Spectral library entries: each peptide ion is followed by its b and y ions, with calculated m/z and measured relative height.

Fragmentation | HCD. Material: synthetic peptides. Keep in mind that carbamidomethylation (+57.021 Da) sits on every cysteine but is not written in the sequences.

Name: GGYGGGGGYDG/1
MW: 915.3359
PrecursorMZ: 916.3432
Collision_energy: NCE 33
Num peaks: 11
191.066 34 y2+
278.114 43 b3+
335.135 62 b4+
354.130 60 y3+
392.156 77 b5+
449.178 100 b6+
506.199 34 b7+
525.194 38 y6+
582.215 37 y7+
639.237 61 y8+
841.311 34 b10+

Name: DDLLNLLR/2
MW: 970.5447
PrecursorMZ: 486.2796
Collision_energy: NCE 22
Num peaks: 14
175.119 11 y1+
231.061 27 b2+
288.203 16 y2+
314.711 2 y5++
344.145 60 b3+
371.253 19 y6++
401.287 15 y3+
428.766 1 y7++
457.229 13 b4+
515.330 100 y4+
571.272 3 b5+
628.414 88 y5+
684.356 4 b6+
741.498 26 y6+

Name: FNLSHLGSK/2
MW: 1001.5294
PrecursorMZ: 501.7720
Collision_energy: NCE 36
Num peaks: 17
147.113 20 y1+
234.145 11 y2+
262.119 100 b2+
271.158 5 y5++
291.166 43 y3+
314.674 4 y6++
371.216 8 y7++
375.203 5 b3+
404.250 66 y4+
428.238 7 y8++
541.309 45 y5+
599.294 4 b5+
628.341 87 y6+
712.378 2 b6+
741.425 55 y7+
769.399 1 b7+
855.468 30 y8+

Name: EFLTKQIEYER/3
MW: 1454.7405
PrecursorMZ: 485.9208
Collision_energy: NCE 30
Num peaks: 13
175.119 47 y1+
277.118 12 b2+
304.162 16 y2+
467.225 99 y3+
483.256 40 y7++
533.780 39 y8++
590.322 34 y9++
596.267 100 y4+
619.345 11 b5+
663.856 2 y10++
709.352 56 y5+
837.410 72 y6+
965.505 11 y7+

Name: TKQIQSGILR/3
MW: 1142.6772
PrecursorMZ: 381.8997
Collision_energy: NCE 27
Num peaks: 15
175.119 17 y1+
201.147 1 y3++
230.150 13 b2+
273.174 1 y5++
288.203 35 y2+
300.179 2 b5++
358.208 26 b3+
401.287 15 y3+
458.309 43 y4+
471.293 14 b4+
521.822 6 y9++
545.341 100 y5+
599.351 1 b5+
673.399 7 y6+
786.483 2 y7+